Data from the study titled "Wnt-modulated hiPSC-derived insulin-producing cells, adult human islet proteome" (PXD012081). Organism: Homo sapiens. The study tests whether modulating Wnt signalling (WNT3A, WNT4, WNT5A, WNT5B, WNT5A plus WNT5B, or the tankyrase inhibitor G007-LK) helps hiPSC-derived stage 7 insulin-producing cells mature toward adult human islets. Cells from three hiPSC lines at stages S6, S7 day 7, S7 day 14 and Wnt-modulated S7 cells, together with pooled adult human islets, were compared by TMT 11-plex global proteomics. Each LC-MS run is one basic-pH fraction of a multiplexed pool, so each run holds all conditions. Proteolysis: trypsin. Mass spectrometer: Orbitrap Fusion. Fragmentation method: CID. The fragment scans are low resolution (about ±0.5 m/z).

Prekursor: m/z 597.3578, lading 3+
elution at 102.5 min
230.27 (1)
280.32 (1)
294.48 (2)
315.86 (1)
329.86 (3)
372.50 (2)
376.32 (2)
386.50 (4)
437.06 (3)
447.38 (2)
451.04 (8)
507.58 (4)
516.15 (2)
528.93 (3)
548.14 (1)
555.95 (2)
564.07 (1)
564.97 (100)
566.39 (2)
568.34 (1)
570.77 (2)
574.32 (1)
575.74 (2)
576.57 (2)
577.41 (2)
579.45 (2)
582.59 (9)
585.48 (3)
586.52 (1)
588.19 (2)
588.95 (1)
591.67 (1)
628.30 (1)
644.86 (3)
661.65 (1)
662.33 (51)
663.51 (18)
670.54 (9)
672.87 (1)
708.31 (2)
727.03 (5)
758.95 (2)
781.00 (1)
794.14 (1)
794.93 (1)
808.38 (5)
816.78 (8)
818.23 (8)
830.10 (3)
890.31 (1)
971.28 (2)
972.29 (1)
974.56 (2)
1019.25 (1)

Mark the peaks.
451.04 y3, 662.33 y5, 329.86 b2(2+), 670.54 b8(2+), 727.03 b9(2+), 808.38 b10(2+), 564.97 b6(2+) or y4, 663.51 y5 iso1

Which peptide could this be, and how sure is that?
#1 (+229.16)-K(+229.16)ALELDPNLYR 0.99